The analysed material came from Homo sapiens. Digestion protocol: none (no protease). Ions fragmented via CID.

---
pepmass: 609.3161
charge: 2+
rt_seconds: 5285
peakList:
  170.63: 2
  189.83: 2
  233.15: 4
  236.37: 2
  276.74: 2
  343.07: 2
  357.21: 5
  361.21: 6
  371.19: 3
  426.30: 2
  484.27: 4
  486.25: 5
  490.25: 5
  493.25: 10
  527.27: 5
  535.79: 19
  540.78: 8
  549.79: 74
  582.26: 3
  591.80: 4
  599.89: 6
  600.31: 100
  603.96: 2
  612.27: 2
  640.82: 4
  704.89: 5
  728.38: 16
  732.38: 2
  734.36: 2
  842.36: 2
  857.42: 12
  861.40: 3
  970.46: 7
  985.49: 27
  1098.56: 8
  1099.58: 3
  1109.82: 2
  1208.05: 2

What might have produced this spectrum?
KEVEELEQLT
Posterior probability: 0.99

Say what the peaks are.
[(233.15, "y(2)"), (361.21, "y(3)"), (490.25, "y(4)"), (732.38, "y(6)"), (357.21, "b(3)"), (486.25, "b(4)"), (728.38, "b(6)"), (857.42, "b(7)"), (985.49, "b(8)"), (493.25, "b(8) 2+"), (1098.56, "b(9)"), (549.79, "b(9) 2+"), (540.78, "b(9)-H2O 2+"), (600.31, "precursor-H2O 2+"), (371.19, "LEQ internal"), (484.27, "LEQL internal")]

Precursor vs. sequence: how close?
Calculated m/z: 609.3166; error: -0.9 ppm.

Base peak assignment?
m/z 600.31 is assigned as precursor-H2O 2+, that is, the whole peptide after loss of water.

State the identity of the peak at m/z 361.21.
The ion y(3) accounts for m/z 361.21: the last 3 residues (QLT), charge 1+.

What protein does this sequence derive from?
Zyxin (ZYX, Q15942), residues 354 to 363.